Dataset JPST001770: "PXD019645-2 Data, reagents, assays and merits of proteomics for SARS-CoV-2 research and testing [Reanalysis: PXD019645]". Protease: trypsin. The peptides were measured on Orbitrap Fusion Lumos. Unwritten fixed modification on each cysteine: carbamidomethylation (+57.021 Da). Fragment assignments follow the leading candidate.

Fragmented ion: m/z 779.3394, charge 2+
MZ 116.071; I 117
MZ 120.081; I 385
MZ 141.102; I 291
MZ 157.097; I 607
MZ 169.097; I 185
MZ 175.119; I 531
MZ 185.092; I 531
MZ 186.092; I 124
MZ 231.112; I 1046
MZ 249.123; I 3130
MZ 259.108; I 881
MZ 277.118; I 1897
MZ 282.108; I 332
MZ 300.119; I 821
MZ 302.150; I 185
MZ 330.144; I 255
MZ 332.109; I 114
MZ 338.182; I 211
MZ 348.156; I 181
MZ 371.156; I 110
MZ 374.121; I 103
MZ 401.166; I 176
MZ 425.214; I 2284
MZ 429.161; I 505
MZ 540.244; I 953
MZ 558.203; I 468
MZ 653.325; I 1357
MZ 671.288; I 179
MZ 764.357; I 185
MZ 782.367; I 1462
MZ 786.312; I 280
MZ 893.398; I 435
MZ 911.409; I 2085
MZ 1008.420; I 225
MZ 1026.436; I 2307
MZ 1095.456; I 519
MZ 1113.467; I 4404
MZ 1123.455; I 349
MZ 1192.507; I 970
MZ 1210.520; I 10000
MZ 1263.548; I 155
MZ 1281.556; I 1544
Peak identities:
175.119,y1 +R
338.182,y2 +Y
425.214,y3 +S
540.244,y4 +D
653.325,y5 +L
782.367,y6 +E
911.409,y7 +E
1026.436,y8 +D
1113.467,y9 +S
1210.520,y10 +P
1281.556,y11 +A
277.118,b2 +EF
348.156,b3 +A
764.357,y6-18
893.398,y7-18
1008.420,y8-18
1095.456,y9-18
1192.507,y10-18
1263.548,y11-18
259.108,b2-18
330.144,b3-18
249.123,a2
141.102,internal AP-28
157.097,internal PS-28
169.097,internal AP
185.092,internal PS
282.108,internal PSD-18
300.119,internal PSD
332.109,internal SDE
371.156,internal APSD
374.121,internal DEE
429.161,internal PSDE
558.203,internal PSDEE
671.288,internal PSDEEL
120.081,imm. F
Top candidate: EFAPSDEELDSYR (prob. 99%)
Molecular formula: C67H96N16O27 | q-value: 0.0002 | Neutral mass: 1556.664 Da | Residues whose order the peaks leave open: E1-F2